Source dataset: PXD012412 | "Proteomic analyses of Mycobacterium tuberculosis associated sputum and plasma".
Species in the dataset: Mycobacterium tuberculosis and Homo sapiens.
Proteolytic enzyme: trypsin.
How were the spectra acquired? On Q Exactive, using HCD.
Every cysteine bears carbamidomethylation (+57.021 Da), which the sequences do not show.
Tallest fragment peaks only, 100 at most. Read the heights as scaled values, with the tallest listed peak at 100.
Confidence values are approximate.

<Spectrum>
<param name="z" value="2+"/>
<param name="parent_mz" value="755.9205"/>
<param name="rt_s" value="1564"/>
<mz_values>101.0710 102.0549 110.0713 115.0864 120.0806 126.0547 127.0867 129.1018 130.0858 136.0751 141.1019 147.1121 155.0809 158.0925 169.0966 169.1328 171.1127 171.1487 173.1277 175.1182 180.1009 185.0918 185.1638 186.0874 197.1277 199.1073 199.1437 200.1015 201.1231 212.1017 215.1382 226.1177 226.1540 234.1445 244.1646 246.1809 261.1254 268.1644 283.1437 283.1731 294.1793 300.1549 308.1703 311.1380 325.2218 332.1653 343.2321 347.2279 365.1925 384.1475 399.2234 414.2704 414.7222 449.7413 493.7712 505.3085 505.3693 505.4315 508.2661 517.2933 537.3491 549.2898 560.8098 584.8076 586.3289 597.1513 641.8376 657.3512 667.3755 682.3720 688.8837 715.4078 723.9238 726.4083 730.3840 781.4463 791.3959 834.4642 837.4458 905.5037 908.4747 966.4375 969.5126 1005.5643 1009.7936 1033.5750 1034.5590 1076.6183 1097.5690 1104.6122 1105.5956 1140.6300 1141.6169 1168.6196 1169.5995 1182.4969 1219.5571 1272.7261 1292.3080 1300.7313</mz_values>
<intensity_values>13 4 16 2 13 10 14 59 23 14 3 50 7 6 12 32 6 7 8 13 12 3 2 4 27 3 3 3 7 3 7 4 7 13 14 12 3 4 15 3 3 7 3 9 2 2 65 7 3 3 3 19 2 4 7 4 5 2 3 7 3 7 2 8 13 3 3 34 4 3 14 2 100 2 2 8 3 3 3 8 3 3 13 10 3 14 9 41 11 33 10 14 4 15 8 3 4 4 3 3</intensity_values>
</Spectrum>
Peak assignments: y(1) +K at 147.1121, y(2) +V at 246.1809, y(3) +P at 343.2321, y(4) +A at 414.2704, y(8) at 781.4463, b(2) +LM(ox) at 261.1254, b(3) +A at 332.1653, b(6) +LRE at 730.3840, b(8)++ +PA at 449.7413, b(9) +A at 969.5126, b(10) +Q at 1097.5690, b(10)++ at 549.2898, b(11) +A at 1168.6196, b(11)++ at 584.8076, y(1)-H2O at 129.1018, y(1)-NH3 at 130.0858, y(3)-H2O at 325.2218, y(7)-NH3 at 667.3755, b(2)-CH4SO at 197.1277, b(3)-CH4SO at 268.1644, b(5)-CH4SO at 537.3491, b(10)-CH4SO at 1033.5750, b(11)-CH4SO at 1104.6122, b(13)-CH4SO at 1300.7313, parent-CH4SO++ at 723.9238, imm Q at 101.0710, imm E at 102.0549
Call: LM(ox)ALREPAAQAPVK, 0.99
Modifications: oxidation on M2
Theoretical neutral mass: 1509.8337 Da
Mass error: -4.8 ppm
Neutral mass: 1509.826 Da
Residues the ladder does not order: L1-M2, L4-E6, P7-A8